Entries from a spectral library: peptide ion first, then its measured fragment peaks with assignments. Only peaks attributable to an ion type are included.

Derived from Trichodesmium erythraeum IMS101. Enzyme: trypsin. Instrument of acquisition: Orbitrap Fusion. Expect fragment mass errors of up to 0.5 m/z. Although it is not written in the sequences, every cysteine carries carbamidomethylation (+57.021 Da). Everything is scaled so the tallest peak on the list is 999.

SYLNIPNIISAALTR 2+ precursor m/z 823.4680
135.99 17 <immonium Y>; 223.06 139 <a2>; 251.02 139 <b2>; 276.10 12 <y2>; 346.11 29 <b3-H2O>
364.15 77 <b3>; 365.15 15 <b3+i>; 478.17 65 <b4>; 479.15 23 <b4+i>; 528.27 28 <y10^2>
574.28 25 <b5-NH3>; 591.28 52 <b5>; 592.29 19 <b5+i>; 618.34 64 <y6>; 619.35 13 <y6+i>
731.40 82 <y7>; 732.38 24 <y7+i>; 844.51 36 <y8>; 845.49 14 <y8+i>; 958.53 37 <y9>
959.51 19 <y9+i>; 1038.55 40 <y10-NH3>; 1055.56 999 <y10>; 1282.70 76 <y12>; 1283.67 22 <y12+i>
Confidence in the match: 0.99

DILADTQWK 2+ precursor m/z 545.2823
129.11 53 <y1-H2O>; 147.07 40 <y1>; 201.10 999 <a2>; 229.12 217 <b2>; 315.15 49 <y2-H2O>
333.15 197 <y2>; 342.12 60 <b3>; 444.15 70 <y3-NH3>; 562.25 152 <y4>; 677.26 139 <y5>
729.35 104 <a7>; 748.27 261 <y6>; 749.39 161 <y6+i>; 861.38 205 <y7>
Confidence in the match: 0.99

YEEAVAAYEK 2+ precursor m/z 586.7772
147.17 141 <y1>; 265.10 999 <a2>; 276.14 105 <y2>; 293.09 470 <b2>; 422.10 186 <b3>
439.18 485 <y3>; 440.19 100 <y3+i>; 440.73 90 <y8^2>; 493.12 137 <b4>; 510.22 401 <y4>
581.34 449 <y5>; 680.31 407 <y6>; 681.35 96 <y6+i>; 751.32 194 <y7>; 880.40 428 <y8>
881.34 203 <y8+i>; 1009.55 146 <y9>; 1010.46 114 <y9+i>
Confidence in the match: 0.99

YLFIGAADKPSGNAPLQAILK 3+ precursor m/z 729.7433
129.11 277 <y1-H2O>; 136.06 613 <immonium Y>; 147.07 145 <y1>; 187.08 101 <y3^2>; 242.14 96 <y2-H2O>
249.16 745 <a2>; 260.24 231 <y2>; 277.11 999 <b2>; 424.17 255 <b3>; 444.29 176 <y4>
605.34 151 <y12^2>; 762.36 108 <y15^2>; 782.42 423 <y7>; 783.47 231 <y7+i>; 826.38 294 <y17^2>
853.48 136 <y8>; 1111.56 138 <y11>; 1112.62 93 <y11+i>; 1208.60 754 <y12>
Confidence in the match: 0.99